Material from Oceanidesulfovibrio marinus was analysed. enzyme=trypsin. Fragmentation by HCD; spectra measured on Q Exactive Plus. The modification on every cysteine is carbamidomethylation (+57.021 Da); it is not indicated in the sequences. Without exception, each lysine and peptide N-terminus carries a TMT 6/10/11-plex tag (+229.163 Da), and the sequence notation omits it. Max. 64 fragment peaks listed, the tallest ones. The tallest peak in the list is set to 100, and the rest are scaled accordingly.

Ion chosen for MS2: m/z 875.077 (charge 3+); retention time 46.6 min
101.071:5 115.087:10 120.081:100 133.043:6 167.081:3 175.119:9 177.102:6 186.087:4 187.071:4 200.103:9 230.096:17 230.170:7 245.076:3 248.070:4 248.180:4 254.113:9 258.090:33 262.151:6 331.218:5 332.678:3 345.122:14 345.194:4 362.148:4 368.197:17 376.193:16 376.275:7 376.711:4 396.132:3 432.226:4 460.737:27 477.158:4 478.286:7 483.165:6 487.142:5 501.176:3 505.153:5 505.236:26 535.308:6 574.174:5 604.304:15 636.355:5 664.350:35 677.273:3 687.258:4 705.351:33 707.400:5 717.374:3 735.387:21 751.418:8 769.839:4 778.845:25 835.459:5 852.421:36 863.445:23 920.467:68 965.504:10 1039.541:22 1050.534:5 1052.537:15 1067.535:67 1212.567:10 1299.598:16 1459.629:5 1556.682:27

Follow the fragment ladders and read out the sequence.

The neutral mass calculated from the precursor m/z 875.077 and charge 3+ is 2622.209 Da.

y series read C-terminus first; origin at water plus a proton (19.018):
y1 175.119: +156.101 = R
y2 262.151: +87.032 = S
y3 376.193: +114.042 = N
y4 505.236: +129.043 = E
y5 604.304: +99.068 = V
y6 705.351: +101.047 = T
y7 852.421: +147.070 = F
y8 965.504: +113.083 = L/I
y9 1052.537: +87.033 = S
y10 1212.567: +160.030 = C(+57.02)
y11 1299.598: +87.031 = S
y12 1459.629: +160.031 = C(+57.02)
y13 1556.682: +97.053 = P
The last y ion falls 1066.53 short of MH+, which corresponds to a gap, not read here

b series from the N-terminal end, starting value H+ (1.007):
b1 331.218: +330.211 = T with the terminal +229.16
b2 478.286: +147.068 = F
b3 535.308: +57.022 = G
b4 664.350: +129.042 = E
b5 735.387: +71.037 = A
b6 863.445: +128.058 = Q
b7 920.467: +57.022 = G
b8 1067.535: +147.068 = F

Answer: the peptide is TFGEAQGFPCSCSLFTVENSR, with calculated mass 2622.205 Da. These steps cannot tell L from I.

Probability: 99%
Annotation: y1 (175.12), y2 (262.15), y3 (376.19), y4 (505.24), y5 (604.30), y6 (705.35), y7 (852.42), y8 (965.50), y9 (1052.54), y10 (1212.57), y11 (1299.60), y12 (1459.63), y13 (1556.68), y13^2+ (778.85), b1 (331.22), b2 (478.29), b3 (535.31), b4 (664.35), b5 (735.39), b6 (863.45), b7 (920.47), b8 (1067.54), y13-H2O^2+ (769.84), b5-H2O (717.37), a4 (636.36), a8 (1039.54), internal QG (186.09), internal GE (187.07), internal AQ (200.10), internal PC-CO (230.10), internal CS (248.07), internal PC (258.09), internal PCS (345.12), internal PCSC (505.15), imm Q (101.07), imm F (120.08), imm C(cam) (133.04), cleaved tag (230.17)